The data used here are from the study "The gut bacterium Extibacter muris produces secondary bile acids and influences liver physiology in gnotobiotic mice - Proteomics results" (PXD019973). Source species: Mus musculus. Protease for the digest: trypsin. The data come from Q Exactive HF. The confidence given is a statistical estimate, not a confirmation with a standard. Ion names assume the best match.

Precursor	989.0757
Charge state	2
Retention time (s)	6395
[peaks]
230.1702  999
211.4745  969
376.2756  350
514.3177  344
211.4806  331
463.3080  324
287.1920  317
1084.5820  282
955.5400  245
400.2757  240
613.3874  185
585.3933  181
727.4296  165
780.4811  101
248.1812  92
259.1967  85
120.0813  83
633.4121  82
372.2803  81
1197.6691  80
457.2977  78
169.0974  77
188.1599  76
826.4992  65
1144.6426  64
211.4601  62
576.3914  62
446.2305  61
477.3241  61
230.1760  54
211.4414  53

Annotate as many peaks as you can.
imm. F = 120.08; tag ion = 230.17; a1 = 259.20; b1 = 287.19; a2 = 372.28; y1 = 376.28; b2 = 400.28; b3 = 457.30; y2 = 463.31; b4 = 514.32; y3 = 576.39; a5 = 585.39; b5 = 613.39; y4 = 633.41; b6 = 727.43; y5 = 780.48; b7 = 826.50; b8 = 955.54; b9 = 1084.58; b10 = 1197.67

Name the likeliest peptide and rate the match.
(tmt)-GLGGVNVEELFGISK(tmt)
ID confidence: 0.99

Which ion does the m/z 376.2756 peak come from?
What appears at m/z 376.2756 is y1, namely the last residue (K), charge 1+.